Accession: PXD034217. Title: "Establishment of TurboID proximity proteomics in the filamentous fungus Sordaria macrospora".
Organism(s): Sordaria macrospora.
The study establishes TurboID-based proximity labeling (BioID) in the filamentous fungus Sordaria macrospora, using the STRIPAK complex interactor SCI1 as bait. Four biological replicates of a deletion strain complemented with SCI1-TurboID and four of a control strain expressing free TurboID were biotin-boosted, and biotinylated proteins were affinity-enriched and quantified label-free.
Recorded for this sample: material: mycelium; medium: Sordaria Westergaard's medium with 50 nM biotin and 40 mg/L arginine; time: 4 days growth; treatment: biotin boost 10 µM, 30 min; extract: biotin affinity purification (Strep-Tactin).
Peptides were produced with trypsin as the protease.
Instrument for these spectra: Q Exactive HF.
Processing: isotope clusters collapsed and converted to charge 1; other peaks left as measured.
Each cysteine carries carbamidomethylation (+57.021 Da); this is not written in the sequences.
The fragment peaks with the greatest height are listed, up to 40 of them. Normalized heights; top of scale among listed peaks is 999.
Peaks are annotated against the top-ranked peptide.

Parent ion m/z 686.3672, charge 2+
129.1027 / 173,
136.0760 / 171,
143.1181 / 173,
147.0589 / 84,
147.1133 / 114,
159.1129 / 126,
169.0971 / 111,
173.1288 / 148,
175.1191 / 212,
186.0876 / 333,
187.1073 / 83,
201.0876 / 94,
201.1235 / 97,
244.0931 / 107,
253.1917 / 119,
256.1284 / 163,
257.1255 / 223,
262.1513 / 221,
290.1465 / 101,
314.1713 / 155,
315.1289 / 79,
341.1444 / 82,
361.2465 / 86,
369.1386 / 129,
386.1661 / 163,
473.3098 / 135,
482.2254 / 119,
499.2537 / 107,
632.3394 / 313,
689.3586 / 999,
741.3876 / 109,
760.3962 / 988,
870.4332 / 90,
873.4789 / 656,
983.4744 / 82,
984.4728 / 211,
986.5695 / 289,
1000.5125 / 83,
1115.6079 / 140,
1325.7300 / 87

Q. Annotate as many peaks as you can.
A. 159.11 is int SV-28; 169.10 is int SV-18; 175.12 is y1; 186.09 is b2; 187.11 is int SV; 201.09 is int AE; 257.13 is b3; 314.17 is int AEL; 315.13 is int NAE; 369.14 is b4-17; 386.17 is b4; 482.23 is b5-17; 499.25 is b5; 632.34 is y6; 689.36 is y7; 760.40 is y8; 873.48 is y9; 986.57 is y10; 1115.61 is y11

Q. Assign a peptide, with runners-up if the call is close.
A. ANAELLAGPSSSVR [very strong, 99%]

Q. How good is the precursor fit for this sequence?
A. The calculated value is m/z 686.3650, and the resulting error is +3.2 ppm.

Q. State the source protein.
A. Uncharacterized protein (SMACR_08187, A0A8S8ZLK3), residues 169 to 182.